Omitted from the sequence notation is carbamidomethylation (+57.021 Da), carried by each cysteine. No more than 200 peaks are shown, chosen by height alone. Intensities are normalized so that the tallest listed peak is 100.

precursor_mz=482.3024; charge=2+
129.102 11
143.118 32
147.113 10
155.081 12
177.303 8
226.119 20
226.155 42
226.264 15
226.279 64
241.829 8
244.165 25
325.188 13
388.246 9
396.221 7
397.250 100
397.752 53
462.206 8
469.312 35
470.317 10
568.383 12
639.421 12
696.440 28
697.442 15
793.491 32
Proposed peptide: AVPGAVPKPK
Match probability: 99%
PTMs: none | Elemental formula: C45H78N12O11 | Calculated mass: 962.5913 Da | Precursor mass error: -1.1 ppm | Intensity explained: 81% | Bond coverage: 7 of 9 | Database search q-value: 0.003 | Protein match: isoleucine--tRNA ligase (CHLRE_16g651750v5, A8J9F3) | Specificity: one end was not made by the enzyme
Peak assignments:
| m/z | ion |
|---|---|
| 397.25 | y8++ |
| 397.75 | y8++ M+1 |
| 226.16 | y2-H2O |
| 469.31 | y4 |
| 143.12 | a2 |
| 793.49 | y8 |
| 696.44 | y7 |
| 244.17 | y2 |
| 226.12 | int(PGA) |
| 697.44 | y7 M+1 |
| 325.19 | b4 |
| 568.38 | y5 |
| 155.08 | int(PG) |
| 639.42 | y6 |
| 129.10 | y1-H2O |
| 147.11 | y1 |
| 470.32 | y4 M+1 |
| 396.22 | b5 |

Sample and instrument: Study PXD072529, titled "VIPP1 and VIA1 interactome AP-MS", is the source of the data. The study covers Synechocystis sp. PCC 6803 and Chlamydomonas reinhardtii. Conditions of this sample: extract: co-immunoprecipitation eluate, in-gel trypsin digest. The digesting enzyme was trypsin. Fragmentation by HCD.